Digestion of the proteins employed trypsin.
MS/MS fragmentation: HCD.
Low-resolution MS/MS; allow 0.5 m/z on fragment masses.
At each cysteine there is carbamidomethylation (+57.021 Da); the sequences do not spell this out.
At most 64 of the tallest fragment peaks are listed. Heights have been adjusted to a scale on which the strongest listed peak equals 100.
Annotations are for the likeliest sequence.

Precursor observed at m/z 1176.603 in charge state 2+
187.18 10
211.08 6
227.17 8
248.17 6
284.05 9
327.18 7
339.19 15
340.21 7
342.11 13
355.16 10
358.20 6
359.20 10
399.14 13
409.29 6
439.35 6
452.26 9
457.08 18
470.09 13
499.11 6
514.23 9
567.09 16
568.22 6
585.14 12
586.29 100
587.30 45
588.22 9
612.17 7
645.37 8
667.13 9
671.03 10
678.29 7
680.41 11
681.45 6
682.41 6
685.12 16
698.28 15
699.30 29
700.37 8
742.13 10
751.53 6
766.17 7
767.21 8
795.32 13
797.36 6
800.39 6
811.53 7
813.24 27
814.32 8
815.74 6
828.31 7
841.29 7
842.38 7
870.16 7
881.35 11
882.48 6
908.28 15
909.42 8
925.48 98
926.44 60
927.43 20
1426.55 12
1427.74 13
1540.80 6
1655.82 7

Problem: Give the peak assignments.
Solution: 586.29: y5 | 925.48: y8 | 587.30: y5 iso1 | 699.30: y6 | 813.24: b8 | 567.09: b6-H2O | 698.28: b7 | 908.28: b9-H2O | 470.09: b5 | 795.32: b8-H2O | 1427.74: b14 | 585.14: b6 | 355.16: b4 | 359.20: y3-NH3 | 452.26: b5-H2O | 700.37: y6 iso1 | 814.32: b8 iso1 | 909.42: b9-H2O iso1 | 811.53: y7-NH3 | 327.18: a4 | 248.17: y2 | 358.20: y3-H2O

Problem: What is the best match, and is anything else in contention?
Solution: AGPEDDLDLGPFSLPELPLQTK
Certainty: near certain, 99%

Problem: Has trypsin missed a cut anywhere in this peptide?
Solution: None.

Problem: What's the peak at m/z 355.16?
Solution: m/z 355.16 is assigned as b4, that is, the first 4 residues (AGPE), charge 1+.

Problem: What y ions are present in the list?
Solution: y2, y5, y6 and y8.